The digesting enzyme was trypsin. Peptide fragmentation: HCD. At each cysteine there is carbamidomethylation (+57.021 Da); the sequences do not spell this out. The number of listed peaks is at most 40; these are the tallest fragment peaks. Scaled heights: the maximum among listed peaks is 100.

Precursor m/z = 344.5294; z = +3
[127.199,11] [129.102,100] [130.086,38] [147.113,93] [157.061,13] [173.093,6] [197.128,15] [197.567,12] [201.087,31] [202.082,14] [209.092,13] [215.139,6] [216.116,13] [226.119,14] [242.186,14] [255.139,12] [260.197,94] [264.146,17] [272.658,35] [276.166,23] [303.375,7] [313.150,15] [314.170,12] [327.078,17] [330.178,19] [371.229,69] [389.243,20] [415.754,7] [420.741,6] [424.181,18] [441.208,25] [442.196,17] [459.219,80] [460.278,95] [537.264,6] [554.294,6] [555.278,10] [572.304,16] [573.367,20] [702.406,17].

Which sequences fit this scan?
SNKEIAEIK - 99%

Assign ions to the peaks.
y1-H2O (129.10) | y4 (460.28) | y2 (260.20) | y1 (147.11) | b4 (459.22) | y3-H2O (371.23) | y1-NH3 (130.09) | internal AE (201.09) | b4-H2O (441.21) | y5 (573.37) | y3 (389.24) | b3 (330.18) | y6 (702.41) | b4-NH3 (442.20) | b5 (572.30) | b3-NH3 (313.15) | y2-H2O (242.19) | b2 (202.08) | internal EIA (314.17) | b5-NH3 (555.28) | y7++ (415.75) | internal AE-CO (173.09) | b5-H2O (554.29)

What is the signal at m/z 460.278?
The signal at m/z 460.278 corresponds to y4, namely the last 4 residues (AEIK), charge 1+.

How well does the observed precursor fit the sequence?
Against the calculated m/z of 344.5292, the error is +0.5 ppm.